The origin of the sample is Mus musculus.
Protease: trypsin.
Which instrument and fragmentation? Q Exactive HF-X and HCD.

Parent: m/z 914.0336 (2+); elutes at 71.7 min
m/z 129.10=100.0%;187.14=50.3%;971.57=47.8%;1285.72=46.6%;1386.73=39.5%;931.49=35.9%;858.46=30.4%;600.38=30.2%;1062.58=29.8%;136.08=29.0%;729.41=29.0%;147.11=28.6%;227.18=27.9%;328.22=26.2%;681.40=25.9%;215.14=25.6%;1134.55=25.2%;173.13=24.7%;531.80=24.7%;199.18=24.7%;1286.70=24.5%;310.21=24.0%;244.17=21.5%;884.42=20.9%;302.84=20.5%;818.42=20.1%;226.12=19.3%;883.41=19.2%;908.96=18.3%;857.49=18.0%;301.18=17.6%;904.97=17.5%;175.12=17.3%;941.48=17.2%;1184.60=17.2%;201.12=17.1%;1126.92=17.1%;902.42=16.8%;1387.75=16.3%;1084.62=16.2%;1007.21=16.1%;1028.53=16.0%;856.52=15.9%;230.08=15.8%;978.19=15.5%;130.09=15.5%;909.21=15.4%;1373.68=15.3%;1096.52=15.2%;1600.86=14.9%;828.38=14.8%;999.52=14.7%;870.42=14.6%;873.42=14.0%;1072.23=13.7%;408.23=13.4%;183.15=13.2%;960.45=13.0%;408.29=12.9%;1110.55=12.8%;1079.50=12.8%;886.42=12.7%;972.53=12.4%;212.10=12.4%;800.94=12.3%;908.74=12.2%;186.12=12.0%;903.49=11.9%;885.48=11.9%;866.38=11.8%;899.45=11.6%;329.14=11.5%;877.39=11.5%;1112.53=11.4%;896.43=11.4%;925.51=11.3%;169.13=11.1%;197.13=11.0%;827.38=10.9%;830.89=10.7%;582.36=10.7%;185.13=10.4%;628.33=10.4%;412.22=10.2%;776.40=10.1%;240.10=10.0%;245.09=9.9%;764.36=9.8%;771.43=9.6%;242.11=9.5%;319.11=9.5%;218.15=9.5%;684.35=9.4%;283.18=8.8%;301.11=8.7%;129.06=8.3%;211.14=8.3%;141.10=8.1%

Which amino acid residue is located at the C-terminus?
Lysine [K].

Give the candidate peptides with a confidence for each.
ILTLTSNLLEEPLSRK [very strong]

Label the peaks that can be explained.
mz,ion
129.10,y1-H2O+
130.09,y1-NH3+
147.11,y1+
199.18,a2+
227.18,b2+
310.21,b3-H2O+
328.22,b3+
600.38,y5+
729.41,y6+
800.94,y14++
856.52,b8+
857.49,y15++
858.46,y7+
971.57,y8+
1084.62,y9+
1285.72,y11+